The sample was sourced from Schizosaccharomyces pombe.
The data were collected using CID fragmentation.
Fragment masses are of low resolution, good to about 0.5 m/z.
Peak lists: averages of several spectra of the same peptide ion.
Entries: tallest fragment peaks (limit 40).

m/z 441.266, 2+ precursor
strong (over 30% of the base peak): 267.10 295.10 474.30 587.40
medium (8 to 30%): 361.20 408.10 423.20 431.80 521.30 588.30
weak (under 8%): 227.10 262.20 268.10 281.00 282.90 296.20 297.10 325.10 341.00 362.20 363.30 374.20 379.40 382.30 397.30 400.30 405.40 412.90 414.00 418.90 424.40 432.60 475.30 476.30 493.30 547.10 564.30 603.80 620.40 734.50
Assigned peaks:
ion	m/z
y2 +SR	262.20
y3 +V	361.20
y4 +L	474.30
y5 +L	587.40
y6 +F	734.50
b2 +FF	295.10
b3 +L	408.10
b4 +L	521.30
b5 +V	620.40
a2	267.10
a4	493.30
y3 13C	362.20
y4 13C	475.30
y5 13C	588.30
Best hit: FFLLVSR
How sure: firm
Modifications: none
Molecular formula: C44H68N10O9
Monoisotopic mass: 880.5171 Da
Cleavages seen: 5 of 6
Protein: AP-1 complex subunit sigma-1 (vas2, Q9P7N2)
Position in protein: 5-11
Order not shown by the fragments: S6-R7